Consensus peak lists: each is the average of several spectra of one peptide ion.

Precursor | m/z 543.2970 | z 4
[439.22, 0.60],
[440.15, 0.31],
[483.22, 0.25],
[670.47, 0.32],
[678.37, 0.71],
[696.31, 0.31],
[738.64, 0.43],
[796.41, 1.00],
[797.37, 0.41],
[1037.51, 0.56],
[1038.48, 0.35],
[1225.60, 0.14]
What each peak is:
| m/z | ion |
|---|---|
| 670.47 | y12++ |
| 738.64 | b14++ |
| 796.41 | y7 |
| 797.37 | y7 isotope |
| 1037.51 | y9 |
| 1038.48 | y9 isotope |
| 1225.60 | y11 |
Leading candidate: NRPVPIPGNGMQLTNVAHVR, 90%
PTMs: none | Theoretical neutral mass: 2169.1589 Da | Backbone bonds with an ion: 5 of 19 | Order taken from the database: N1-G8, G10-M11, Q12-L13, N15-R20

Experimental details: Sample: Zea mays. The spectra were recorded with HCD fragmentation. Low-resolution MS/MS; allow 0.5 m/z on fragment masses.